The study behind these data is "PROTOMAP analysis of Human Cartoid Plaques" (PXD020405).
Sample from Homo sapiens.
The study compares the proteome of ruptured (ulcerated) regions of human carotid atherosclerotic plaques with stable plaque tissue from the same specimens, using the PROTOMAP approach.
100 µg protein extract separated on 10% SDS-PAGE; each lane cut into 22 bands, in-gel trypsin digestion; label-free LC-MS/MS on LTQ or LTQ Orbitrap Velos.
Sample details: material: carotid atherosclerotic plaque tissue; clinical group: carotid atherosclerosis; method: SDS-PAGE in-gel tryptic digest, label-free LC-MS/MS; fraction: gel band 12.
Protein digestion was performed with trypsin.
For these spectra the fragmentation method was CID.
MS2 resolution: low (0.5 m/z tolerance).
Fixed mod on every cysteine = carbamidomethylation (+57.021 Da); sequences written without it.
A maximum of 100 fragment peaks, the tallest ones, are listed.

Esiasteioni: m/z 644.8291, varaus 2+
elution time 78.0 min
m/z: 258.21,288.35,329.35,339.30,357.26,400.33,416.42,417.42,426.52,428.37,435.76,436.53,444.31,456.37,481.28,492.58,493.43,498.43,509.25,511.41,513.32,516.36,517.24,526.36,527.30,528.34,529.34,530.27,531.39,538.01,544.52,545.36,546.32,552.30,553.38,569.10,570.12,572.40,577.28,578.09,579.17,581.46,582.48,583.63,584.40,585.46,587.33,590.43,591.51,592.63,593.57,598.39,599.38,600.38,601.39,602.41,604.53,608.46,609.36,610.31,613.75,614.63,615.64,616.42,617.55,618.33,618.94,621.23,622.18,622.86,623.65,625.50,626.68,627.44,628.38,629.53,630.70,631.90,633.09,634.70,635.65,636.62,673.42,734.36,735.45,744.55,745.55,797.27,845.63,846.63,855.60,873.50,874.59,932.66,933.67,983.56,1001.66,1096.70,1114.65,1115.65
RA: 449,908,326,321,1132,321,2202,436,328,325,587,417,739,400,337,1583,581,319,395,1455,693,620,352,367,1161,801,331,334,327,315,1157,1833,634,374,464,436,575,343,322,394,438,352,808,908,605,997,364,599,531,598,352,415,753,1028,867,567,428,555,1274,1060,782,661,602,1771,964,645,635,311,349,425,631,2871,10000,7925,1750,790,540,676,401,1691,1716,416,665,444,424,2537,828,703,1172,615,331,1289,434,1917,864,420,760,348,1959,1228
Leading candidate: [Formyl]-TQVSTQAEQLR
Assignment confidence: 90%
Mass error: +1.4 ppm | Cleavages seen: 8 of 10 | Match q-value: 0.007 | Neutral mass: 1287.644 Da | Order taken from the database: T1-Q2, A7-E8
Interpreted peaks:
* 258.21 = b2
* 288.35 = y2
* 329.35 = a3
* 339.30 = b3-H2O
* 357.26 = b3
* 416.42 = y3
* 417.42 = y3 13C
* 444.31 = b4
* 527.30 = b5-H2O or y4-H2O
* 545.36 = y4 or b5
* 598.39 = y5-H2O
* 599.38 = y5-NH3
* 616.42 = y5
* 673.42 = b6
* 744.55 = y6
* 745.55 = y6 13C
* 845.63 = y7
* 846.63 = y7 13C
* 873.50 = b8
* 874.59 = b8 13C
* 932.66 = y8
* 933.67 = y8 13C
* 983.56 = b9-H2O
* 1001.66 = b9
* 1096.70 = b10-H2O
* 1114.65 = b10
* 1115.65 = b10 13C